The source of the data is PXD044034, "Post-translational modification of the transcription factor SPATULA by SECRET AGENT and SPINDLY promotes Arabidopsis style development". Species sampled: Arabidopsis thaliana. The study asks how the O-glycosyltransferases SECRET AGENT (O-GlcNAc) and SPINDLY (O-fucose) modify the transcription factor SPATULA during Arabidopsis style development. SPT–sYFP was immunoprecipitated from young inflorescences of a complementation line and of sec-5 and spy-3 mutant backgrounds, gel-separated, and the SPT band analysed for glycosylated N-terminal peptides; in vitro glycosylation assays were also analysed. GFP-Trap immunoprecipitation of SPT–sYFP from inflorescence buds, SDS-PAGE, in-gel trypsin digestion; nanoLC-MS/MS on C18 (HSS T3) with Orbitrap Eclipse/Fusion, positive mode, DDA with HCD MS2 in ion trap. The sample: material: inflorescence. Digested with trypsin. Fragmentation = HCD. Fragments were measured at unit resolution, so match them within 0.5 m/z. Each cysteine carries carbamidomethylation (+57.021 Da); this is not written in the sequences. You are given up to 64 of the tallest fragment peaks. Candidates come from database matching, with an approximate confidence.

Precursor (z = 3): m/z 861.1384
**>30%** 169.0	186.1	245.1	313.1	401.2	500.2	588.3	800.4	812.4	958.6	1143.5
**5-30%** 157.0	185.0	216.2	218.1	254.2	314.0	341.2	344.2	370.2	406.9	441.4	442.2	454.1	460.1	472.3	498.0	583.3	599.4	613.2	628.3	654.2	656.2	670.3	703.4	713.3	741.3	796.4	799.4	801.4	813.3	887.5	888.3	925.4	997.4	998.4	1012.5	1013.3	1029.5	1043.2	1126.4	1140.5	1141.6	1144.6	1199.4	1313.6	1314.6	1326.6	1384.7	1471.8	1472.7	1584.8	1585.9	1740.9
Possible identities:
1. GQPSKPFVGVLSAGINAASPN[+0.9840]KELAK (confident, 98%)
Elemental formula: C115H189N31O36 | Theoretical neutral mass: 2580.3912 Da | Share of listed intensity explained: 57% | Cleavages seen: 16 of 25 | Taxon: Escherichia coli | Measured neutral mass: 2580.393 Da
Peak identities:
ion	m/z
y2	218.1
y4	460.1
y5	588.3
y6	703.4
y7	800.4
y7 2+	401.2
y8	887.5
y9	958.6
y10	1029.5
y11	1143.5
y13	1313.6
y14	1384.7
y15	1471.8
y16	1584.8
y18	1740.9
y24 3+	799.4
b2	186.1
b4	370.2
b12 2+	599.4
b17 2+	812.4
y3-H2O	313.1
y10-NH3	1012.5
b2-NH3	169.0
b21 2+ or b10	997.4
b23 2+ or y11-NH3	1126.4
y23-NH3 2+ or y23-H2O 2+	1141.6
y7 isotope	801.4
y11 isotope	1144.6
y15 isotope	1472.7
y16 isotope	1585.9